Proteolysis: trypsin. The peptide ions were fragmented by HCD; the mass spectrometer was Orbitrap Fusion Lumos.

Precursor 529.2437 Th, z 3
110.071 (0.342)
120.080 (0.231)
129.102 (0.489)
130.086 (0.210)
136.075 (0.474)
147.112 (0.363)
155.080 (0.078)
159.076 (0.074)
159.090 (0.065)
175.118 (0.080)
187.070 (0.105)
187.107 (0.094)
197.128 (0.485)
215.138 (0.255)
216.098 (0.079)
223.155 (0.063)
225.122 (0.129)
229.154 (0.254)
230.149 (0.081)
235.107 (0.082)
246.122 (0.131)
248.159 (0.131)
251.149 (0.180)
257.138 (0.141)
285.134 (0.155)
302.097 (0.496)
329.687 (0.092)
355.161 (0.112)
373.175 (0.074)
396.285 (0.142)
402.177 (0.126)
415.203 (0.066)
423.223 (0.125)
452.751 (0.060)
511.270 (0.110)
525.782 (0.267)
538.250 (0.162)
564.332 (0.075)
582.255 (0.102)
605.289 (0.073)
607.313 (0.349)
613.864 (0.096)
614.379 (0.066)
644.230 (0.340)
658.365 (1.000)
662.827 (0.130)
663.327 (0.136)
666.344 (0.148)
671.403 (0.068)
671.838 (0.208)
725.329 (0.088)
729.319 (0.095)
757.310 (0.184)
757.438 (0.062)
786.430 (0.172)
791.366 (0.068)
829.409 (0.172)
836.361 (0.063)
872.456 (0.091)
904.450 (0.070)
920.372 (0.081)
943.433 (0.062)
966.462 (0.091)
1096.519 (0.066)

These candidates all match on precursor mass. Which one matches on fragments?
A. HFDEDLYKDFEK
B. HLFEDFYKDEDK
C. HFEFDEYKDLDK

HFDEDLYKDFEK, choice A. In terms of matched b and y ions, the counts are 11 for A, 2 for B and 2 for C.

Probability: 0.99
Ions assigned: 110.071 = imm. H | 120.080 = imm. F | 129.102 = y1-18 | 130.086 = y1-17 | 136.075 = imm. Y | 147.112 = y1 | 257.138 = a2 | 285.134 = b2 | 415.203 = y6(2+) | 423.223 = y3 | 538.250 = y4 | 582.255 = b9(2+) | 644.230 = b5 | 666.344 = y5 | 729.319 = a6 | 757.310 = b6 | 829.409 = y6 | 920.372 = b7
Probable co-eluting peptide: ADDVPLSWR, 2+, precursor 529.77. Ions: 175.118 = y1 | 187.070 = b2 | 302.097 = b3 | 658.365 = y5 | 757.438 = y6 | 872.456 = y7